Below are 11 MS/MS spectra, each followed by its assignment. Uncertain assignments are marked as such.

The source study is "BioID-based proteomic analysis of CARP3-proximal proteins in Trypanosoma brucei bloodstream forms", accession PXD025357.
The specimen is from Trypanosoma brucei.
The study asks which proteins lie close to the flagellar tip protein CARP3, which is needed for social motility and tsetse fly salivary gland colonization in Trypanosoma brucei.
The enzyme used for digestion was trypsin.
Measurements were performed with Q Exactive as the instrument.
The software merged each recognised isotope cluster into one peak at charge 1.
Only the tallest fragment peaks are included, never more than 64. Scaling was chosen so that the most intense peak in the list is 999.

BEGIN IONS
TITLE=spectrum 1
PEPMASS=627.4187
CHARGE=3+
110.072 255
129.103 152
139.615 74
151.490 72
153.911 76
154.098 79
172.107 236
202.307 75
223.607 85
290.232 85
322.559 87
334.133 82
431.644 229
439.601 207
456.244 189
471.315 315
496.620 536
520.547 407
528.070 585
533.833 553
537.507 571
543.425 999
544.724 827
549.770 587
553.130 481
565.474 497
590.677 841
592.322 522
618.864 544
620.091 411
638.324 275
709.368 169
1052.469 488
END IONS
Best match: no reliable match
Precursor neutral mass: 1879.234 Da

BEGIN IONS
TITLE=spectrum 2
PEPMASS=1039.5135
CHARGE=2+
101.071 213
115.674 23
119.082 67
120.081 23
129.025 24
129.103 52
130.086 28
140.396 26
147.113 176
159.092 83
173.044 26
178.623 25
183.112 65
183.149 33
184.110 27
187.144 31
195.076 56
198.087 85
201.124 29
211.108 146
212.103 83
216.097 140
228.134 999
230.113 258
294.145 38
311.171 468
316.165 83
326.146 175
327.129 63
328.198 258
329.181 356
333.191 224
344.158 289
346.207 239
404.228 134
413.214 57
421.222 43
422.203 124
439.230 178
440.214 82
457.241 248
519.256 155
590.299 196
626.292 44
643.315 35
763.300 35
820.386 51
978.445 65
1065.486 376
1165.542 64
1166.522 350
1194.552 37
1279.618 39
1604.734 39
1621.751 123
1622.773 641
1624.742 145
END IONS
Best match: no reliable match
Precursor neutral mass: 2077.012 Da

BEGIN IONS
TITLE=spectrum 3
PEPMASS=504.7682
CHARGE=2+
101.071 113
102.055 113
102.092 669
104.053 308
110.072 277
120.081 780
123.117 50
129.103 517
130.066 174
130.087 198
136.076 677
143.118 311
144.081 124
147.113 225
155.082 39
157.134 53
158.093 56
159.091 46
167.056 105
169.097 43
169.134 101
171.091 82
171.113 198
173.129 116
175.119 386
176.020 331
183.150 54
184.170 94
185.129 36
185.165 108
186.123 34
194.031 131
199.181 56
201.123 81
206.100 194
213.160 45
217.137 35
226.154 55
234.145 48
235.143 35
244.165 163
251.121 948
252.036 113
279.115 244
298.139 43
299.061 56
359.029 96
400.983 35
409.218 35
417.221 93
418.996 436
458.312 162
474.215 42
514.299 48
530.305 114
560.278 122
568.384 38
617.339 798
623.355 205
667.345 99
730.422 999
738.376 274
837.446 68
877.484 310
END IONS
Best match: MFLSLNQR
Posterior probability: 95%
Close rivals: none close
PTMs: none | Calculated monoisotopic mass: 1007.5222 Da | Mass error: -0.4 ppm | Precursor neutral mass: 1007.522 Da
Peaks accounted for:
- imm(Q), 101.071
- imm(M), 104.053
- imm(F), 120.081
- y_1-NH3, 158.093
- y_1, 175.119
- a_2, 251.121
- b_2, 279.115
- y_3, 417.221
- y_4, 530.305
- y_5, 617.339
- y_6, 730.422
- y_7, 877.484

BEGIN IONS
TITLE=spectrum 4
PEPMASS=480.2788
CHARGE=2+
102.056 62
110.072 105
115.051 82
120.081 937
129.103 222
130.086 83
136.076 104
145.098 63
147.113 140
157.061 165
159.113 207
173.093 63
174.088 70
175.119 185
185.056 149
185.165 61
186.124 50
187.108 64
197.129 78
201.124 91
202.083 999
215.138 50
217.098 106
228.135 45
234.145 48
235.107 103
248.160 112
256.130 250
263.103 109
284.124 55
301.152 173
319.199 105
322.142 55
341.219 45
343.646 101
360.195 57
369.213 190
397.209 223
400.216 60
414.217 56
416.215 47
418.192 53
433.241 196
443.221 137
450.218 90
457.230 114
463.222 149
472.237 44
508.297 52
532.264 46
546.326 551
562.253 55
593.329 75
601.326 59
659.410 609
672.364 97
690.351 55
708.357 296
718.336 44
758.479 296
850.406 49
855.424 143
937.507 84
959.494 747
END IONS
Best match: SNVLLNATK
Posterior probability: 99%
Close rivals: none close
PTMs: none | Calculated monoisotopic mass: 958.5447 Da | Mass error: -1.8 ppm | Precursor neutral mass: 958.543 Da
Peaks accounted for:
- y_1-H2O, 129.103
- y_1-NH3, 130.086
- y_1, 147.113
- a_2, 174.088
- b_2-NH3, 185.056
- b_2, 202.083
- y_2, 248.160
- b_3-NH3, 284.124
- b_3, 301.152
- y_3, 319.199
- int LLN, 341.219
- b_4-NH3, 397.209
- y_4-NH3, 416.215
- y_4, 433.241
- y_5, 546.326
- y_6, 659.410
- y_7, 758.479

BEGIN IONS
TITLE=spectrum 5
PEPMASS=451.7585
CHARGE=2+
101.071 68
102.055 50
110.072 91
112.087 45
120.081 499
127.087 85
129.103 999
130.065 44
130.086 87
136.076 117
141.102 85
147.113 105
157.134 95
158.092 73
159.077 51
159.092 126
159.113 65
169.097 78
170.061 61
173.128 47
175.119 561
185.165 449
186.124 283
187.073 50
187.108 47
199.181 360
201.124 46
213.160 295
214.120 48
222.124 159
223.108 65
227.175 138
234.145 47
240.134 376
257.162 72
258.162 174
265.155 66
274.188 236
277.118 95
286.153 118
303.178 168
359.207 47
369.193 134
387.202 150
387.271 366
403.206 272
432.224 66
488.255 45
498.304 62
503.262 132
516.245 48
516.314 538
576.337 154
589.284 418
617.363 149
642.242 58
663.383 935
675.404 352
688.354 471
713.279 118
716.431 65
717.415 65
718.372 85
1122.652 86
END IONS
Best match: [-17.0265]-QKFEIVR
Posterior probability: 90%
Close rivals: none close
PTMs: cyclisation to pyroglutamate on the N-terminus | Calculated monoisotopic mass: 901.5022 Da | Mass error: +0.3 ppm | Precursor neutral mass: 901.502 Da
Peaks accounted for:
- imm(Q), 101.071
- imm(E), 102.055
- imm(R-NH3), 112.087
- imm(F), 120.081
- y_1-NH3, 158.092
- y_1, 175.119
- b_2-H2O, 222.124
- b_2-NH3, 223.108
- b_2, 240.134
- y_2-NH3, 257.162
- y_2, 274.188
- a_3, 359.207
- b_3-H2O, 369.193
- b_3, 387.202
- y_3, 387.271
- y_4-H2O, 498.304
- b_4, 516.245
- y_4, 516.314
- y_5, 663.383

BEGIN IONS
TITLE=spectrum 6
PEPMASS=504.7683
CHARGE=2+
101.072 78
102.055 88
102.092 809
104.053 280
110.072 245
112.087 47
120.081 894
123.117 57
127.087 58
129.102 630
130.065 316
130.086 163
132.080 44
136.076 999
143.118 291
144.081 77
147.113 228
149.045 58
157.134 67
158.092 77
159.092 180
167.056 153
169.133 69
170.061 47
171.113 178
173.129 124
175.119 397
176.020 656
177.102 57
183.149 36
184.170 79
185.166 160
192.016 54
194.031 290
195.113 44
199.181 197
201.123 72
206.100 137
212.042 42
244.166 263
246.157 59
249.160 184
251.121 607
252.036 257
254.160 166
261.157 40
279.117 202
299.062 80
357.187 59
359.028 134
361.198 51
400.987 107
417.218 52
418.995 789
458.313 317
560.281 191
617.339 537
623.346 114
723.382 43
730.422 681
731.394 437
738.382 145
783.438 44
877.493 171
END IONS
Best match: MFLSLNQR
Posterior probability: 80%
Close rivals: none close
Precursor neutral mass: 1007.522 Da
Peaks accounted for:
- imm(Q), 101.072
- imm(M), 104.053
- imm(R-NH3), 112.087
- imm(F), 120.081
- y_1-NH3, 158.092
- y_1, 175.119
- a_2, 251.121
- b_2, 279.117
- y_3, 417.218
- y_5, 617.339
- y_6, 730.422
- y_7, 877.493

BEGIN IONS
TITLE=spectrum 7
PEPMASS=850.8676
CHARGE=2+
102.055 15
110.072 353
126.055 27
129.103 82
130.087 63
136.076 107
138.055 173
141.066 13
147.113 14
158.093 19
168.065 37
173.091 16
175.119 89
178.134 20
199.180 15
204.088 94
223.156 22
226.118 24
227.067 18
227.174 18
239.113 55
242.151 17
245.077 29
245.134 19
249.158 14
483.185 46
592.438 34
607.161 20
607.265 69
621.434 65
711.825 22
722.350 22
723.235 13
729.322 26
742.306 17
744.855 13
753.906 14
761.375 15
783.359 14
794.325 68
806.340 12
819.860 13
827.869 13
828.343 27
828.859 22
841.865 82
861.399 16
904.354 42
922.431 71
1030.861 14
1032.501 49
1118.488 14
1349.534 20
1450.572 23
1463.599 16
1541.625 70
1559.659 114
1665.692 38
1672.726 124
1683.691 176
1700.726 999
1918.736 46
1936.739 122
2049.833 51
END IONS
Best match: not identified
Precursor neutral mass: 1699.721 Da

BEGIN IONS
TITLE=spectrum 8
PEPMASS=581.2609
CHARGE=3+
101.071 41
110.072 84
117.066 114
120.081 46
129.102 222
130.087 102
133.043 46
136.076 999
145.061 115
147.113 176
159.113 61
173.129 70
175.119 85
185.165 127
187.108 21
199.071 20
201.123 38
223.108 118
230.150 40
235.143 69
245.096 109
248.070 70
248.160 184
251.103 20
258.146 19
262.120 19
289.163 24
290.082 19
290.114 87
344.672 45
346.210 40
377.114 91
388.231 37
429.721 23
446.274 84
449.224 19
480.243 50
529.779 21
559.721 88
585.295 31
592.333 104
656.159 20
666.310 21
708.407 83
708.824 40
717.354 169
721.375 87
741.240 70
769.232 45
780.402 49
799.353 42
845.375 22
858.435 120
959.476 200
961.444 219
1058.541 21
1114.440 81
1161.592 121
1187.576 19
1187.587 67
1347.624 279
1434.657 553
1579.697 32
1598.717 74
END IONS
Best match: unassigned
Precursor neutral mass: 1740.761 Da

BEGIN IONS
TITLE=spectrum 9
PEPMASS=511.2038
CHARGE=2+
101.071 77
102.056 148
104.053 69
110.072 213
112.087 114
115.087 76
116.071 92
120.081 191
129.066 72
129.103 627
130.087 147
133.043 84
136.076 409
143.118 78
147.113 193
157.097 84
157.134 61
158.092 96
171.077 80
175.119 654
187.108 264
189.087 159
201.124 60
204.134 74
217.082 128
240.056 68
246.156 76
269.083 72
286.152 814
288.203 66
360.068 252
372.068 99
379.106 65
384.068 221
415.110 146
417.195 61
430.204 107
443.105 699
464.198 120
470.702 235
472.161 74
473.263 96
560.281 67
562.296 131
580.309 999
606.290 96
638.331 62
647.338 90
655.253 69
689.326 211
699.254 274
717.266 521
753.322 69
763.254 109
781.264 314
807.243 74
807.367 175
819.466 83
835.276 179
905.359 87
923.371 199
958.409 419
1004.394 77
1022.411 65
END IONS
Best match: not identified
Precursor neutral mass: 1020.393 Da

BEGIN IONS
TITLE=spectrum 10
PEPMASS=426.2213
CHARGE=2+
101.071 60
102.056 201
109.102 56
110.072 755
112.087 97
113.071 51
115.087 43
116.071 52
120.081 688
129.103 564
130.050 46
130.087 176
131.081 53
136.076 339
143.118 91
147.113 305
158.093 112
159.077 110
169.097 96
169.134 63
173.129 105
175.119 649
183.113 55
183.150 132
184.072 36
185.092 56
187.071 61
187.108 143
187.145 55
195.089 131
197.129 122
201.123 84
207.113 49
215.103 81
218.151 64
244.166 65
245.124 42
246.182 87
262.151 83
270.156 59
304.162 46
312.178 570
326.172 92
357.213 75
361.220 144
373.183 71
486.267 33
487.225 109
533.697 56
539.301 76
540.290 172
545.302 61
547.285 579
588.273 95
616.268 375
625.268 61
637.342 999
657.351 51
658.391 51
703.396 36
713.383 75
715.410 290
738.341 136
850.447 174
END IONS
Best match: VDPLDHR
Posterior probability: 50%
Close rivals: none close
Precursor neutral mass: 850.428 Da
Peaks accounted for:
- imm(H), 110.072
- imm(R-NH3), 112.087
- y_1-NH3, 158.093
- y_1, 175.119
- a_2, 187.108
- b_2, 215.103
- y_2, 312.178
- int DPL, 326.172
- y_4, 540.290
- y_5, 637.342

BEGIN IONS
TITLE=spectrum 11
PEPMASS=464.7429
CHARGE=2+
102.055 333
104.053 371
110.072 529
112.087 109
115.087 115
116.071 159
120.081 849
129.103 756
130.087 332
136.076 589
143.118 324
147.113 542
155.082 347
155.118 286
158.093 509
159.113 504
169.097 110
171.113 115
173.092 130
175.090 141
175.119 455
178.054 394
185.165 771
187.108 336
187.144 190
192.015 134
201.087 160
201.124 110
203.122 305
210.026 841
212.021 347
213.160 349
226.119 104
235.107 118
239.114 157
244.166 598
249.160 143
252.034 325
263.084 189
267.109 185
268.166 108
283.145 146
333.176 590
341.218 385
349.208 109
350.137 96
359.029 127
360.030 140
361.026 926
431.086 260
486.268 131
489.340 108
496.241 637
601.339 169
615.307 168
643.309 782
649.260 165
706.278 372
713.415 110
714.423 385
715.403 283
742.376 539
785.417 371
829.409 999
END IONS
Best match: VSVFYGEK
Posterior probability: 98%
Close rivals: none close
PTMs: none | Calculated monoisotopic mass: 927.4702 Da | Mass error: +1.1 ppm | Precursor neutral mass: 927.471 Da
Peaks accounted for:
- imm(E), 102.055
- imm(F), 120.081
- y_1-H2O, 129.103
- y_1-NH3, 130.087
- imm(Y), 136.076
- y_1, 147.113
- a_2, 159.113
- b_2-H2O, 169.097
- b_2, 187.108
- b_3-H2O, 268.166
- y_3, 333.176
- int YGE, 350.137
- y_4, 496.241
- y_5, 643.309
- y_6, 742.376
- y_7, 829.409